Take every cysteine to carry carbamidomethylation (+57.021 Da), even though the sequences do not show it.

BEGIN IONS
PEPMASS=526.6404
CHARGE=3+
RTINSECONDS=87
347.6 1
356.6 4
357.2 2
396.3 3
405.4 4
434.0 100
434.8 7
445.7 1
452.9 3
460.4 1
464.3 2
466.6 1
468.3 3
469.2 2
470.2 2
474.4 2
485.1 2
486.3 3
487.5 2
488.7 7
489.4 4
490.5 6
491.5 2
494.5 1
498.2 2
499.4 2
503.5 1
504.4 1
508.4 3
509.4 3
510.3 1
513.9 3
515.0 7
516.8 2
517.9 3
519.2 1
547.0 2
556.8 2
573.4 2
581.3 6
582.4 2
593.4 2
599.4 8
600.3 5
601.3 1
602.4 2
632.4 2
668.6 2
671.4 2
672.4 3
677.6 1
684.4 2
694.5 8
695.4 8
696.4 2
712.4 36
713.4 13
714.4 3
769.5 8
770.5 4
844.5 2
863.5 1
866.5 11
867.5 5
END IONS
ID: EINELLPPVALLEK
Match confidence: high
Modifications: none | Monoisotopic mass: 1576.9076 Da | Matched intensity: 61% | Backbone bonds with an ion: 5 of 13 | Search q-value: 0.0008 | Observed mass: 1576.899 Da | Stretches of unproven order: E1-E4, V9-K14
Peak annotations:
  434.0 y8++
  486.3 b4
  490.5 y9++
  547.0 y10++
  581.3 b5-H2O
  582.4 b5-H2O M+1
  599.4 b5
  672.4 y6
  712.4 b6
  713.4 b6 M+1
  769.5 y7
  770.5 y7 M+1
  866.5 y8
  867.5 y8 M+1

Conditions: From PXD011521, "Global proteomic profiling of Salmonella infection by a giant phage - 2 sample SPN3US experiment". The proteins were cleaved with trypsin. The experiment used LTQ Orbitrap Velos as its mass spectrometer. Fragment m/z values are accurate only to about 0.5.